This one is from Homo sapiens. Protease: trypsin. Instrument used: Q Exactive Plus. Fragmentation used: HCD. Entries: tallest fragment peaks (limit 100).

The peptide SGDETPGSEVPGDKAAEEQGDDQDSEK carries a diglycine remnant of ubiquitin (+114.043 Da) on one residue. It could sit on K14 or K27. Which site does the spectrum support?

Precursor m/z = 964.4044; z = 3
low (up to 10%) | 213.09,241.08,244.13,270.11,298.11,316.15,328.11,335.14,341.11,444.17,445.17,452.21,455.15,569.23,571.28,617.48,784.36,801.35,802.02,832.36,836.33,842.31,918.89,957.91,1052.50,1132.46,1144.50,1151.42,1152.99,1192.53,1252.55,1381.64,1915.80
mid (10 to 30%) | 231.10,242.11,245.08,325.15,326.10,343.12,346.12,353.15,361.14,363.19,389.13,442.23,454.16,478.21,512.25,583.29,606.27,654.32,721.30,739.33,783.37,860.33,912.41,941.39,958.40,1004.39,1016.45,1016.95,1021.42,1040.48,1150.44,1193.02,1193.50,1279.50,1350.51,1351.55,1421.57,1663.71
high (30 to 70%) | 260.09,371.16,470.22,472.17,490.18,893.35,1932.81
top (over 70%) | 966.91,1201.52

y6+ at 721.30, y8+ at 893.35 and y12+ at 1350.51 can be matched with the modification on K14, but not with it on K27. The modification lies on K14, hence SGDETPGSEVPGDK(+114.04)AAEEQGDDQDSEK.

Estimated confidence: confident, 99%
Peak labels: y17++ = 966.91, y22++ = 1201.52, internal PGSEV = 470.22, y17+ = 1932.81, b3+ = 260.09, y8+ = 893.35, b5-H2O+ = 472.17, b5+ = 490.18, y12+ = 1350.51, y6+ = 721.30, internal PGDK(+114.04)A = 583.29, y10+ = 1150.44, internal DE = 245.08, b4+ = 389.13, y11+ = 1279.50, y13+ = 1421.57, y18++ 13C = 1016.95, y3+ = 363.19, y5+ = 606.27, y22-NH3++ = 1193.02, internal DET = 346.12, internal PGDK(+114.04) = 512.25, y9+ = 1021.42, prec-H2O+++ = 958.40, a4+ = 361.14, y9-NH3+ = 1004.39, internal PGDK(+114.04)AA = 654.32, b9+ = 860.33, internal PGS = 242.11, y4-NH3++ = 231.10, y4+ = 478.21, y18++ = 1016.45, b10-H2O+ = 941.39, y14+ = 1663.71, y17-H2O++ = 957.91, internal EEQG = 444.17, y17-NH3+ = 1915.80, y21++ = 1152.99, y10-H2O+ = 1132.46, internal DET-H2O = 328.11, y7+ = 836.33, y14++ = 832.36, b9-H2O+ = 842.31, internal PGD = 270.11, b6-H2O+ = 569.23, internal SEV = 316.15